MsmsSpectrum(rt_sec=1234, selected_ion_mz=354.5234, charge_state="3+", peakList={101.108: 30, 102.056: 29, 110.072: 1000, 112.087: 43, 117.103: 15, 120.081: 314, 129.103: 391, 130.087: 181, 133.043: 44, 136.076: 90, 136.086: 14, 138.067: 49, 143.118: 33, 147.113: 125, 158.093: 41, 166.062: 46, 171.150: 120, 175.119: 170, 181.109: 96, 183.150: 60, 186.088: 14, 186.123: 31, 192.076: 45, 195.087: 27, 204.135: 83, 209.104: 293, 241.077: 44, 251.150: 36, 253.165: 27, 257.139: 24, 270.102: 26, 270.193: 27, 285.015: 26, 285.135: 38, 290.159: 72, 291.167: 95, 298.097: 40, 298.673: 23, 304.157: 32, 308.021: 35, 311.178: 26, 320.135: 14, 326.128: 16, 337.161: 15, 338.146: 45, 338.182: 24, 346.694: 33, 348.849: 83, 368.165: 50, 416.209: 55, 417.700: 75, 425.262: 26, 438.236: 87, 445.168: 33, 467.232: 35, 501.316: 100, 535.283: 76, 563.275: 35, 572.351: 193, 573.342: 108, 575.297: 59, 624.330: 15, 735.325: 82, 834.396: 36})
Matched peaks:
y1 147.113
y2 204.135
y3 291.167
y4 438.236
y5 575.297
y6 735.325
y6++ 368.165
y7 834.396
y7++ 417.700
y8++ 467.232
b5 624.330
y1-H2O 129.103
y1-NH3 130.087
y2-H2O 186.123
b5-NH3++ 304.157
a1 101.108
prec-NH3+++ 348.849
internal HF-CO 257.139
internal C[+57.0215]H-CO 270.102
internal HF 285.135
internal C[+57.0215]H 298.097
internal C[+57.0215]HF 445.168
imm(H) 110.072
imm(F) 120.081
imm(C(cam)) 133.043
Hits: {"KVVC[+57.0215]HFSGK": 0.99}
Modified residues: carbamidomethylation on C4
Molecular formula: C47H76N14O12S
Calculated monoisotopic mass: 1060.5488 Da
From protein: Cysteine-rich motor neuron 1 protein (CRIM1, Q9NZV1)
Protein's organism: Homo sapiens

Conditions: The sample was sourced from Homo sapiens. Sample details: material: cells; extract: HLA class I bound peptides (immunoprecipitation); fraction: SCX fraction 3. Precursors were fragmented using HCD.